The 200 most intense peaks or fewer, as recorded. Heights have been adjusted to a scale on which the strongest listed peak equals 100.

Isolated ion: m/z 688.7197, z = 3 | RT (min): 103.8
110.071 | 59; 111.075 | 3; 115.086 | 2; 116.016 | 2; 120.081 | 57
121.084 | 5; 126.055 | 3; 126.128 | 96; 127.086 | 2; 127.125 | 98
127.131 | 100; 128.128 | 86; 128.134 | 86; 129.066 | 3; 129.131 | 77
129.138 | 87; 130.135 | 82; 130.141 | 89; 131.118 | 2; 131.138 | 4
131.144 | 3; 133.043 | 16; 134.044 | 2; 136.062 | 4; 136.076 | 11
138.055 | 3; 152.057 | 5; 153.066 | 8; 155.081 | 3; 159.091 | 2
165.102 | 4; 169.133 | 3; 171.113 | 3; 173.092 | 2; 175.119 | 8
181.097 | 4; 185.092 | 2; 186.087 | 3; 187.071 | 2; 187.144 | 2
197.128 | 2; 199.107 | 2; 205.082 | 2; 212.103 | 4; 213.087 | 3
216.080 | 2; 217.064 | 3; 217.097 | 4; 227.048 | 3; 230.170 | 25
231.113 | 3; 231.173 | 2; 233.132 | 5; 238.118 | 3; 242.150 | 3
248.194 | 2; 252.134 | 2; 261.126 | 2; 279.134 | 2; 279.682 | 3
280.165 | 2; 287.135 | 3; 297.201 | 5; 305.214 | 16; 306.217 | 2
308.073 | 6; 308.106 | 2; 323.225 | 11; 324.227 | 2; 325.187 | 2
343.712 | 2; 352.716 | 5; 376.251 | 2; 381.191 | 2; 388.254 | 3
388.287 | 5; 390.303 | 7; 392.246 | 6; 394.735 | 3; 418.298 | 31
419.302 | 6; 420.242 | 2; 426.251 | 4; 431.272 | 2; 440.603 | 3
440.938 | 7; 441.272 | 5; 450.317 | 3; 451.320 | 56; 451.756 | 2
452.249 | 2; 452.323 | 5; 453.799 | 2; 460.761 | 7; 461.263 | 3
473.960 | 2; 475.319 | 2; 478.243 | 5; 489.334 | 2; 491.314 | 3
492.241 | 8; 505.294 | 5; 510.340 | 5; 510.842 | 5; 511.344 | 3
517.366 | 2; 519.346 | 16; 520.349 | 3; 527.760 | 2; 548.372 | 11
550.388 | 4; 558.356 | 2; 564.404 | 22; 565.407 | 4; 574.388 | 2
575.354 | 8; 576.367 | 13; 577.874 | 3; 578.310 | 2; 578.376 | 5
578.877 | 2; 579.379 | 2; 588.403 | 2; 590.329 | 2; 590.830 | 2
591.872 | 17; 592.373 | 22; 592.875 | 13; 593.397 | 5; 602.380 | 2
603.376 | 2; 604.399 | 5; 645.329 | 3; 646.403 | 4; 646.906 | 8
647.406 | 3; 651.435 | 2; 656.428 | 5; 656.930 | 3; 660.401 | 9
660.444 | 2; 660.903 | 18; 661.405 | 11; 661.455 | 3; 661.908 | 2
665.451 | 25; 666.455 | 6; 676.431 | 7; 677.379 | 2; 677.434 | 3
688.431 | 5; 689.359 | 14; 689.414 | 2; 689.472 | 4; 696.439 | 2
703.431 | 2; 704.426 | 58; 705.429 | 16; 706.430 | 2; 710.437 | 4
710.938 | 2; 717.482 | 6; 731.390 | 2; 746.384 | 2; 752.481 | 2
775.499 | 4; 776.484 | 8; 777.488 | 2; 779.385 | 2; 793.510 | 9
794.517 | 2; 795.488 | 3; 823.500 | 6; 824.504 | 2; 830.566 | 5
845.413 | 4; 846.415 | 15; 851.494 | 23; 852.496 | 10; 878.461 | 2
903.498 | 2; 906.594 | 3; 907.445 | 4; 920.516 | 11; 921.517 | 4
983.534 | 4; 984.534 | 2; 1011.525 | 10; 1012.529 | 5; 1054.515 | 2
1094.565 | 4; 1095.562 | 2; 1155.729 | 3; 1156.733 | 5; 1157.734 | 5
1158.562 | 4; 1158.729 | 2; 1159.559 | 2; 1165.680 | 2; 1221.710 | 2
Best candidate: (tmtpro)-LTGQFC(cam)M(ox)IQTLK(tmtpro), probability 99%
Chemical formula: C79[13C]14H156N18[15N]4O25S2 | Monoisotopic mass: 2063.1404 Da | Error: -1.5 ppm | Explained intensity: 68% | Source protein: Popeye domain-containing protein 1 (POPDC1, Q8NE79) | Position in protein: 145-156
Marked peaks: [(451.320, "y1"), (564.404, "y2"), (665.451, "y3"), (793.510, "y4"), (906.594, "y5"), (453.799, "y5(2+)"), (418.298, "b1"), (519.346, "b2"), (576.367, "b3"), (704.426, "b4"), (851.494, "b5"), (1011.525, "b6"), (1158.562, "b7"), (775.499, "y4-H2O"), (776.484, "y4-NH3"), (388.254, "y4-H2O(2+)"), (558.356, "b3-H2O"), (1094.565, "b7-CH4SO"), (390.303, "a1"), (548.372, "a3"), (676.431, "a4"), (823.500, "a5"), (983.534, "a6"), (186.087, "GQ internal"), (233.132, "M(ox)I-CO internal"), (242.150, "IQ internal"), (261.126, "M(ox)I internal"), (287.135, "TGQ internal"), (308.073, "C(cam)M(ox) internal"), (308.106, "FC(cam) internal"), (120.081, "imm(F)"), (133.043, "imm(C(cam))"), (305.214, "whole tag"), (126.128, "tag reporter"), (127.125, "tag reporter"), (127.131, "tag reporter"), (128.128, "tag reporter"), (128.134, "tag reporter"), (129.131, "tag reporter"), (129.138, "tag reporter"), (130.135, "tag reporter"), (130.141, "tag reporter"), (131.138, "tag reporter"), (131.144, "tag reporter"), (121.084, "imm(F) isotope"), (134.044, "imm(C(cam)) isotope"), (306.217, "whole tag isotope"), (419.302, "b1 isotope"), (452.323, "y1 isotope"), (520.349, "b2 isotope"), (565.407, "y2 isotope"), (666.455, "y3 isotope"), (677.434, "a4 isotope"), (705.429, "b4 isotope"), (706.430, "b4 2nd isotope"), (777.488, "y4-NH3 isotope"), (794.517, "y4 isotope"), (824.504, "a5 isotope"), (852.496, "b5 isotope"), (984.534, "a6 isotope"), (1012.529, "b6 isotope"), (1095.562, "b7-CH4SO isotope"), (1159.559, "b7 isotope")]

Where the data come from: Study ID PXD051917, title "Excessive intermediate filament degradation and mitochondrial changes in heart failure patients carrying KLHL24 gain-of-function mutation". Sample from Homo sapiens. Peptides were produced with trypsin as the protease. These are HCD spectra acquired on Orbitrap Exploris 480.